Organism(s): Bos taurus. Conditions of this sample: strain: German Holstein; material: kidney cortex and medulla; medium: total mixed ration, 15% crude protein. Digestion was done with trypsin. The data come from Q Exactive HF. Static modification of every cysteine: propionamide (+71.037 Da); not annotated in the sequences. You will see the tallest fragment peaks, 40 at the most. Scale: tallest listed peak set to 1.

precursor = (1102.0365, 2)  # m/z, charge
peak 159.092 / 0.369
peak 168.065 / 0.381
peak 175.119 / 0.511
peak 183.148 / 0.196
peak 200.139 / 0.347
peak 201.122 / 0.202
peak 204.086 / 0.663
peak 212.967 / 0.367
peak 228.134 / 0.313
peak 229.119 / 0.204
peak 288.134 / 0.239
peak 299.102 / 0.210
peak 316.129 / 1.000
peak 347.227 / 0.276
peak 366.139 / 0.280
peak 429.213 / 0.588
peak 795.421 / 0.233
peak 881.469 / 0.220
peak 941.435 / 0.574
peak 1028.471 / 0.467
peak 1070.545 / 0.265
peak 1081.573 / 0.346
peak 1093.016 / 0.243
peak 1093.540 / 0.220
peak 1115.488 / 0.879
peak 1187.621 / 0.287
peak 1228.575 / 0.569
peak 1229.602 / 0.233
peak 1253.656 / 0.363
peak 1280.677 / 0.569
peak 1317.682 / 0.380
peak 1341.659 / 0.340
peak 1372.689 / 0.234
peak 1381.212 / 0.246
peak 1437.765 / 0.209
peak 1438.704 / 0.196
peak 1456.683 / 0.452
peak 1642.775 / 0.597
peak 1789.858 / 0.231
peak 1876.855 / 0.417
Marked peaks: y1 +R at 175.119 | y7 at 941.435 | y8 +S at 1028.471 | y9 +S at 1115.488 | y10 +L at 1228.575 | y11 +L at 1341.659 | y12 +D at 1456.683 | y13 +W at 1642.775 | y14 +F at 1789.858 | y15 +S at 1876.855 | b2 +QV at 228.134 | y12-H2O at 1438.704 | a2 at 200.139 | precursor-H2O^2 at 1093.016 | precursor-NH3^2 at 1093.540 | internal-LS at 201.122 | internal-DL at 229.119 | imm W at 159.092
Top hit: QVVSFWDLLSSPYFTEER
Chance of being right: 99%
PTMs: none | Formula: C103H147N23O31 | Explained intensity: 48% | Bond coverage: 11 of 17 | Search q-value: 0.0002 | From protein: Epiplakin 1 (EPPK1, A0A3Q1LMV9) | Location: 1791-1808 | Taxon: Bos taurus | Specificity: one end was not made by the enzyme